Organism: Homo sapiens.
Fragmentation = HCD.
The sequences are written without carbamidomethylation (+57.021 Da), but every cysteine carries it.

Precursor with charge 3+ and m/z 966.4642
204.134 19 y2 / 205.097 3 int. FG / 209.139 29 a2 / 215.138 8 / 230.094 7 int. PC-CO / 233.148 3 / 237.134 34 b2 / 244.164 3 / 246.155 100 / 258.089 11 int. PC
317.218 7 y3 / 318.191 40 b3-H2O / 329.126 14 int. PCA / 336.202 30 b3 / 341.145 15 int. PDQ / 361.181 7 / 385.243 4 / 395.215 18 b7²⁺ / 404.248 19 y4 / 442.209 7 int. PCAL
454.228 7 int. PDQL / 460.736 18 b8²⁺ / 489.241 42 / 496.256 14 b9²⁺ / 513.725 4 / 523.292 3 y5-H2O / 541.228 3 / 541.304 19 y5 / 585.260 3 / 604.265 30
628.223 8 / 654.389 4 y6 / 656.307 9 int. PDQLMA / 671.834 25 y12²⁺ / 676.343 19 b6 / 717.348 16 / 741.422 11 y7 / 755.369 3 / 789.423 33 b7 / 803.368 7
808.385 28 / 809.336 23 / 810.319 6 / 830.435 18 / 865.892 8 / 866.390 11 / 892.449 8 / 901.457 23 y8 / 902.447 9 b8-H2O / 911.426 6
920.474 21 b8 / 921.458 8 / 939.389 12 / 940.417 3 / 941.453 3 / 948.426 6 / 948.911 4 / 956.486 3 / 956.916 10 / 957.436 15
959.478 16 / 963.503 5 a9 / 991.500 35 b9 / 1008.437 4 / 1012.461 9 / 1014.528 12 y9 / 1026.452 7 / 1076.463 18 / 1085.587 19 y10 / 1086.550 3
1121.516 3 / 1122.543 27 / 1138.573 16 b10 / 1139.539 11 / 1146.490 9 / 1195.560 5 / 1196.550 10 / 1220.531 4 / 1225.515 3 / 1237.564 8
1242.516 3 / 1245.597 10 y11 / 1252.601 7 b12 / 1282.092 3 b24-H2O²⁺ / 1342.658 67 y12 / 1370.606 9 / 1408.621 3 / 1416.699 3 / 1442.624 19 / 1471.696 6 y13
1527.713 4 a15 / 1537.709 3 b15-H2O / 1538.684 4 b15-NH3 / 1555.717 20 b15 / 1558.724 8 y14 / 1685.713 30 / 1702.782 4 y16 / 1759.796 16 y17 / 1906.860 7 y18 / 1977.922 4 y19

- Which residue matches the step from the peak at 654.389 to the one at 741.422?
  The spacing comes out at 87.033. That corresponds to serine (S), residue mass 87.032.

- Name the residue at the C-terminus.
  K, lysine.

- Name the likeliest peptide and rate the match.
  HVVPDQLMAFGGSSEPCALCSLHSIGK [99%]

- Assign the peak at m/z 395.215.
  The ion b7²⁺ gives the peak at m/z 395.215; it corresponds to the first 7 residues (HVVPDQL), charge 2+.

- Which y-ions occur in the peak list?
  y2, y3, y4, y5, y6, y7, y8, y9, y10, y11, y12, y13, y14, y16, y17, y18 and y19.

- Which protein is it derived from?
  Macrophage migration inhibitory factor (MIF, P14174), residues 41 to 67.

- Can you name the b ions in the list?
  b2, b3, b6, b7, b8, b9, b10, b12 and b15.